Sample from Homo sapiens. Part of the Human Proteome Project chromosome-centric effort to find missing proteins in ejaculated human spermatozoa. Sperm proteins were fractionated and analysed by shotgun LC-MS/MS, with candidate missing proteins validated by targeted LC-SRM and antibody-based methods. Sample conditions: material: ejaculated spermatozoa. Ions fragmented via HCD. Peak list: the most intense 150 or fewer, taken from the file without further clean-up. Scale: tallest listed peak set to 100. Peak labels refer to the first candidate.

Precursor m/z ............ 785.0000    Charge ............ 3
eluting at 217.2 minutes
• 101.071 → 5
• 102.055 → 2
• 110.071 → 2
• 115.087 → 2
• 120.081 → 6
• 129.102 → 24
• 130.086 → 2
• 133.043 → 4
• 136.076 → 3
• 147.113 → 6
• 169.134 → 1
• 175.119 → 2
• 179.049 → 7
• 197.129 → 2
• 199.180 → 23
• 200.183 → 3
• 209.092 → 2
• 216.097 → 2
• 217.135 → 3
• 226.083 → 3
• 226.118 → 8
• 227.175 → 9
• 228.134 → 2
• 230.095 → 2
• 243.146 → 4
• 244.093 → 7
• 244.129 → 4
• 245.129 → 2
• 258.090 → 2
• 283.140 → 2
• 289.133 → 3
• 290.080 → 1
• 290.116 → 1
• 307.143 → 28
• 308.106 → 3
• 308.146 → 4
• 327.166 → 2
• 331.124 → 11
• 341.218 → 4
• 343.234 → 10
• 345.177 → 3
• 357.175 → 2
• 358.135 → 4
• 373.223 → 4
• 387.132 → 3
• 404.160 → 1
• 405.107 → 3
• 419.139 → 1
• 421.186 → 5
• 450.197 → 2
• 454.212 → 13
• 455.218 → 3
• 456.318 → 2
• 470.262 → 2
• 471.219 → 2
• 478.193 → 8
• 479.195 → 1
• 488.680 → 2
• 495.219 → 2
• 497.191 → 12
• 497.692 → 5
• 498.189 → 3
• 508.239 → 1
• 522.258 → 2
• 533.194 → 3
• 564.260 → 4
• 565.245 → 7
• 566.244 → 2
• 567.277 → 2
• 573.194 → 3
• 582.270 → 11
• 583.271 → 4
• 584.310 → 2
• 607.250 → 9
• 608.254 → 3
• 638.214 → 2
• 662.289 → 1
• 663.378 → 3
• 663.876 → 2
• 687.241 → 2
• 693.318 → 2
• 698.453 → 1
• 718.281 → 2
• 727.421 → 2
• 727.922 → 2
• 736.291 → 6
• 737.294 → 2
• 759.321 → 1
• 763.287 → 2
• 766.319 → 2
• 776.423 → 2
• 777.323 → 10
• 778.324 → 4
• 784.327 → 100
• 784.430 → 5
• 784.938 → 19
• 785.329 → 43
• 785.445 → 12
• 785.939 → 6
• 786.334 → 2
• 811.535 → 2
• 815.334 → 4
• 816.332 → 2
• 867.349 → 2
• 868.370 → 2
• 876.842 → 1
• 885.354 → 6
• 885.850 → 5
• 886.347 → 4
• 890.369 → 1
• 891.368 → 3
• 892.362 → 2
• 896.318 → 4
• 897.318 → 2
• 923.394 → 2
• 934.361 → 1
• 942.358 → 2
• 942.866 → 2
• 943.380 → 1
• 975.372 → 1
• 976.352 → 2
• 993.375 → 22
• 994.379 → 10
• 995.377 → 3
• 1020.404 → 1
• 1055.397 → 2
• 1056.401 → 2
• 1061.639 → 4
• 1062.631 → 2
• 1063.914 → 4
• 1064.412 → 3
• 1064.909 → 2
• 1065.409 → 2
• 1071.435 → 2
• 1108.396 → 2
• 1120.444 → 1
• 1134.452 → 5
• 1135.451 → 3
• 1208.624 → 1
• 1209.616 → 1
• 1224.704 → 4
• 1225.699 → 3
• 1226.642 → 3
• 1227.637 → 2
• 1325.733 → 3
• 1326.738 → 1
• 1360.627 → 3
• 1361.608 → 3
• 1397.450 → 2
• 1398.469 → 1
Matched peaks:
y1 +C[Carbamidomethyl] 179.049
y2 +K 307.143
y3 +N 421.186
y5 +GE 607.250
y6 +E 736.291
y7 +C[Carbamidomethyl] 896.318
y8 +P 993.375
y8^2+ 497.191
y9 +D 1108.396
y12^2+ +KC[Carbamidomethyl]E 763.287
y14^2+ +PF 885.354
y17^2+ +NEN 1063.914
b2 +LL 227.175
b3 +N 341.218
b4 +E 470.262
b11 1360.627
y2-18 289.133
y2-17 290.116
y3-17 404.160
y6-18 718.281
y8-18 975.372
y8-17 976.352
y8-17^2+ 488.680
y14-17^2+ 876.842
y17-17^2+ 1055.397
b5-17 567.277
a2 199.180
int(NE-28) 216.097
int(PF-28) 217.135
int(NE-18) 226.083
int(LN) 228.134
int(PC[Carbamidomethyl]-28) 230.095
int(NK) 243.146
int(NE) 244.093
int(PF) 245.129
int(PC[Carbamidomethyl]) 258.090
int(C[Carbamidomethyl]E) 290.080
int(LNE) 357.175
int(NEN) 358.135
int(PFK) 373.223
int(PC[Carbamidomethyl]E) 387.132
int(C[Carbamidomethyl]ED) 405.107
int(LNEN) 471.219
int(FKC[Carbamidomethyl]E) 565.245
int(PC[Carbamidomethyl]EGE) 573.194
int(PC[Carbamidomethyl]EGEN) 687.241
int(PFKC[Carbamidomethyl]ED) 777.323
E immonium 102.055
F immonium 120.081
C(cam) immonium 133.043
a2 M+1 200.183
y2 M+1 308.146
y8^2+ M+1 497.692
int(FKC[Carbamidomethyl]E) M+1 566.244
y5 M+1 608.254
y6 M+1 737.294
int(PFKC[Carbamidomethyl]ED) M+1 778.324
y14^2+ M+1 885.850
y14^2+ M+2 886.347
y7 M+1 897.318
y8 M+1 994.379
y8 M+2 995.377
y17^2+ M+1 1064.412
y17^2+ M+2 1064.909
y17^2+ M+3 1065.409
Shortlist:
  LLNENPFKC[Carbamidomethyl]EDPC[Carbamidomethyl]EGENKC[Carbamidomethyl]: 99%
Formula: C96H149N27O36S3; Matched intensity: 41%; Bond coverage: 13 of 18; Taxon: Homo sapiens; Neutral mass: 2351.978 Da; Stretches of unproven order: P6-F7, K8-E10, G15-E16